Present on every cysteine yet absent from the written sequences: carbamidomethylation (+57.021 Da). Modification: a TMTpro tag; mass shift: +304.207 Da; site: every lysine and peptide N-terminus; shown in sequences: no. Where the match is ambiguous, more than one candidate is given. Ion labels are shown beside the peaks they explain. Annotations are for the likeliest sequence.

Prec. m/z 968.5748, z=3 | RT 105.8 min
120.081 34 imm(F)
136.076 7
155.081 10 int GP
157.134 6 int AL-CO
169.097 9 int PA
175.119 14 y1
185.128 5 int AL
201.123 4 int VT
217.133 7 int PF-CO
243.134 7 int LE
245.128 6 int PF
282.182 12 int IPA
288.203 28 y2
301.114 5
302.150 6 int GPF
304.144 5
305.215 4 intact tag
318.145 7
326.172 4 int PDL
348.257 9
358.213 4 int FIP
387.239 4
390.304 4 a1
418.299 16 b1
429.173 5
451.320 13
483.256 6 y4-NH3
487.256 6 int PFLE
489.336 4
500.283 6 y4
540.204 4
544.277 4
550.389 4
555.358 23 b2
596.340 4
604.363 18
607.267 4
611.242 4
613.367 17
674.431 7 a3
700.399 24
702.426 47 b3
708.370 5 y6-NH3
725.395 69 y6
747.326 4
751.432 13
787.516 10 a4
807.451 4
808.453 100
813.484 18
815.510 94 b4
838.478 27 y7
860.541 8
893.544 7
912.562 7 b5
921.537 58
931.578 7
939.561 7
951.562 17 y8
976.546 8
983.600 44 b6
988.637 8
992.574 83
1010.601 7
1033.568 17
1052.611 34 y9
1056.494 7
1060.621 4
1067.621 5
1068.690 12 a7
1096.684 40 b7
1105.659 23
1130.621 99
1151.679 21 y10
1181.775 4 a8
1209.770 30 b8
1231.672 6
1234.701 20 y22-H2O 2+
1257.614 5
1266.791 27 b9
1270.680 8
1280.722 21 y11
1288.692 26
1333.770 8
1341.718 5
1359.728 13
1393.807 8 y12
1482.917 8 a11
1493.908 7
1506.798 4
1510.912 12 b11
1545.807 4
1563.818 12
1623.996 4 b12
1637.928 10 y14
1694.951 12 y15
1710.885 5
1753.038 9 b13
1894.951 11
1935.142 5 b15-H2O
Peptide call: LHFIPALIGPFLEVTLIPQPDLR 0.99
Theoretical neutral mass: 2902.7009 Da
Share of listed intensity explained: 53%
Bonds covered: 19 of 22
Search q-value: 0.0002

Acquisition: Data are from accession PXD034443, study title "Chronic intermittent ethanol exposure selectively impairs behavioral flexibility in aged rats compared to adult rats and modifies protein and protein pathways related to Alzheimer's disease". Sample organism: Rattus norvegicus. Sample details: material: hippocampus; time: aged (70 weeks old at start); tmt mix: ethanol gavage and water gavage rats; fraction: 9. enzyme=trypsin. The data come from Q Exactive HF.